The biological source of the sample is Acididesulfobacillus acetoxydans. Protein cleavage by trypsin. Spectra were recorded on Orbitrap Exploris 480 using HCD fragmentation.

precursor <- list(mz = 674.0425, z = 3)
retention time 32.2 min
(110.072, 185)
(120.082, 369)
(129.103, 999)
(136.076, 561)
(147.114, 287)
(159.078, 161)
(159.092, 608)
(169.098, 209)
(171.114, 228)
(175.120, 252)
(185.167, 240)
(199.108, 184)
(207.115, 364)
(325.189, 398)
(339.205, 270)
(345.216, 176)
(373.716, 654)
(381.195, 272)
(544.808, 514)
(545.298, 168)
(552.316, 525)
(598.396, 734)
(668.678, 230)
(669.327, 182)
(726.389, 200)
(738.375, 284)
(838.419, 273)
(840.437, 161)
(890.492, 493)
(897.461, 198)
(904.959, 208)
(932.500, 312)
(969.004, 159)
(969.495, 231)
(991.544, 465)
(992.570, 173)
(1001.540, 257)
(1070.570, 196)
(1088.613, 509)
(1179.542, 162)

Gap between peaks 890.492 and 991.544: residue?
The separation is 101.052, consistent with threonine (T) at residue mass 101.048.

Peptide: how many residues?
17 amino acid residues.

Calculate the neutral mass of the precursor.
2019.106 Da, i.e. (m/z − 1.00728) × 3.

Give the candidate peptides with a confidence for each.
LSHLTPPWPTYEPLQIK, 0.99

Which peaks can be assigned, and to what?
110.072,H immonium
129.103,y(1)-H2O
136.076,Y immonium
147.114,y(1)
159.092,W immonium
171.114,internal-TP-CO
199.108,internal-TP
325.189,b(6) 2+
339.205,internal-PLQ
373.716,b(7) 2+
381.195,internal-PPW
544.808,y(9) 2+
552.316,b(5)
598.396,y(5)
726.389,y(12)-NH3 2+
890.492,y(7)
932.500,b(8)
991.544,y(8)
1070.570,y(9)-H2O
1088.613,y(9)

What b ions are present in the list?
b5, b6, b7 and b8.

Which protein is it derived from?
Arylformamidase (DEACI_1601, A0A8S0W2S5), residues 17 to 33.

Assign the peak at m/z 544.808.
The signal at m/z 544.808 is annotated y(9) 2+: the last 9 residues (PTYEPLQIK), charge 2+.

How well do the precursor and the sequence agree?
The theoretical value, m/z 674.0349, yields a relative error of +11.2 ppm.